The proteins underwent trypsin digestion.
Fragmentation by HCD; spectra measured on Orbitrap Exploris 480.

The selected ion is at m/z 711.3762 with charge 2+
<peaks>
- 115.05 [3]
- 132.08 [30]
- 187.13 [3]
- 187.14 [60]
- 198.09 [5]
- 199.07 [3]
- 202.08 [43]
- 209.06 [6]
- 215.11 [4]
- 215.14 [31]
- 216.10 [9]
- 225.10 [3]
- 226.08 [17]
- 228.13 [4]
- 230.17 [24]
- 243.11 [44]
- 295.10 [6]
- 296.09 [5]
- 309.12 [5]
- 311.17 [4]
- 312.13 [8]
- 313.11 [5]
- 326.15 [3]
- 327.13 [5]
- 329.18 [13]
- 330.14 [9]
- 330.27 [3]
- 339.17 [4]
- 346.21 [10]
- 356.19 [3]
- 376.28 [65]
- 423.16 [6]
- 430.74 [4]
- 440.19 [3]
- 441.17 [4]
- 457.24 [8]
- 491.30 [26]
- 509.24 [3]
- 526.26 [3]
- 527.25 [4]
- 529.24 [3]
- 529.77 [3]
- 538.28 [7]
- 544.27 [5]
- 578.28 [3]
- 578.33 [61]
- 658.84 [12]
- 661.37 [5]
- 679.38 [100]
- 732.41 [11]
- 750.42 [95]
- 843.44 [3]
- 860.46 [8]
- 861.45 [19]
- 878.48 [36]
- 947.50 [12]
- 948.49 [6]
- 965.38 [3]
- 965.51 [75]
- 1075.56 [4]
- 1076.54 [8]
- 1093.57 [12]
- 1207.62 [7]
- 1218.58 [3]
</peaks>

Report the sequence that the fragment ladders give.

With a charge of 2+, the precursor at m/z 711.3762 amounts to 1420.738 Da as a neutral molecule.

y ladder, read from the C-terminal end, beginning with water plus a proton (19.018):
y1 376.28: +357.26 = K(+229.16)
y2 491.30: +115.02 = D
y3 578.33: +87.03 = S
y4 679.38: +101.05 = T
y5 750.42: +71.04 = A
y6 878.48: +128.06 = Q
y7 965.51: +87.03 = S
y8 1093.57: +128.06 = Q
y9 1207.62: +114.05 = N
MH+ exceeds the last y ion by 214.13, corresponding to a gap that fits L/I + T (order open)

From the N-terminus, the b series, with one proton (1.007) as its origin:
b2 215.14: +214.13 = a gap that fits L/I + T (order open)
b3 329.18: +114.04 = N
b4 457.24: +128.06 = Q
b5 544.27: +87.03 = S

Combined: <gap 214.13>NQSQATSDK(+229.16). These steps give only the mass of each gap.

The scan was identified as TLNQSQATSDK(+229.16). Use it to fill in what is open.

Gap 214.13 -> TL (214.132)
Its calculated mass is 1420.736 Da, and the precursor gives 1420.738.

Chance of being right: 99%
Marked peaks: 187.14 (a2), 198.09 (internal-QS-H2O), 215.11 (internal-NQ-CO), 215.14 (b2), 216.10 (internal-QS), 228.13 (internal-LN), 230.17 (whole tag), 243.11 (internal-NQ), 311.17 (b3-H2O), 312.13 (internal-NQS-H2O), 329.18 (b3), 330.14 (internal-NQS), 356.19 (internal-LNQ), 376.28 (y1), 430.74 (y6-H2O++), 457.24 (b4), 491.30 (y2), 526.26 (b5-H2O), 527.25 (b5-NH3), 538.28 (y8-H2O++), 544.27 (b5), 578.33 (y3), 661.37 (y4-H2O), 679.38 (y4), 732.41 (y5-H2O), 750.42 (y5), 860.46 (y6-H2O), 861.45 (y6-NH3), 878.48 (y6), 947.50 (y7-H2O), 948.49 (y7-NH3), 965.51 (y7), 1075.56 (y8-H2O), 1076.54 (y8-NH3), 1093.57 (y8), 1207.62 (y9)